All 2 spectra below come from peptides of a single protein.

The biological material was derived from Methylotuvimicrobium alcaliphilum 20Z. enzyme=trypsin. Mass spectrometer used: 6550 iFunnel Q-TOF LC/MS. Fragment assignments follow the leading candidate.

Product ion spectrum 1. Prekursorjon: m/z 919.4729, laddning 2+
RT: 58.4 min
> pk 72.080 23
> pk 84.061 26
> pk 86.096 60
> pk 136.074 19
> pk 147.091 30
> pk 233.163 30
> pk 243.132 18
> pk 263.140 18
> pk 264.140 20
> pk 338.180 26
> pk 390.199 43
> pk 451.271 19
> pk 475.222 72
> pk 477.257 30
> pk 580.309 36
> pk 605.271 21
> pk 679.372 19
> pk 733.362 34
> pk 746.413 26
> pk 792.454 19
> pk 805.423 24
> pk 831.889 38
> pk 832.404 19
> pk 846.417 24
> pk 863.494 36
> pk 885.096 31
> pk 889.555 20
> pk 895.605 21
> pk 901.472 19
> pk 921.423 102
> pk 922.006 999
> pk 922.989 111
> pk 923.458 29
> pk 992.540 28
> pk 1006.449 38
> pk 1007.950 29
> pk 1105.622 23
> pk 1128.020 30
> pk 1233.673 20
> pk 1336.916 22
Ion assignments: 338.180 [y2 +YR], 451.271 [y3 +I], 580.309 [y4 +E], 679.372 [y5 +V], 792.454 [y6 +L], 863.494 [y7 +A], 992.540 [y8 +E], 1105.622 [y9 +L], 1233.673 [y10 +Q], 805.423 [y14++], 605.271 [b6], 846.417 [b8 +QL], 72.080 [imm V], 86.096 [imm L/I], 136.074 [imm Y]
Peptide: LDTSSTQLEALVEIYR
Confidence: near certain, 99%
Alternative assignments: none

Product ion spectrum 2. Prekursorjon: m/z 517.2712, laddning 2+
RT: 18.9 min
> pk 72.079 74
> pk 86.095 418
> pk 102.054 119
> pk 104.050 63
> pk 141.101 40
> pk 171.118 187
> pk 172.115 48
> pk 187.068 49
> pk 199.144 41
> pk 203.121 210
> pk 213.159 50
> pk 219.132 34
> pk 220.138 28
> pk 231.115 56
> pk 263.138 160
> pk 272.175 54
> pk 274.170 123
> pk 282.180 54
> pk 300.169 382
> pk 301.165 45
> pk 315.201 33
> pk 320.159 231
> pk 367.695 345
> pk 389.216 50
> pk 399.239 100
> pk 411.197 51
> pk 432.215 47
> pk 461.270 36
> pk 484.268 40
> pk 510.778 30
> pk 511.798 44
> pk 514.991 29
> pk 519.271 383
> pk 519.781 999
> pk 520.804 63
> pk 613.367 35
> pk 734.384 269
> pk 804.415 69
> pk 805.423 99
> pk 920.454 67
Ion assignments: 389.216 [y3 +DVR], 734.384 [y6 +PTF], 367.695 [y6++], 432.215 [y7++ +E], 920.454 [y8 +G], 72.079 [imm V], 86.095 [imm L/I], 102.054 [imm E]
Peptide: LGEPTFDVR
Confidence: very likely, 90%
Alternative assignments: none

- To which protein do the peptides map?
  DNA-directed RNA polymerase subunit beta (rpoB, G4STM5).

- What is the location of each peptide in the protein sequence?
  LGEPTFDVR (79-87), LDTSSTQLEALVEIYR (359-374).

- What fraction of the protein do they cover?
  A total of 25 of 1358 residues (2%).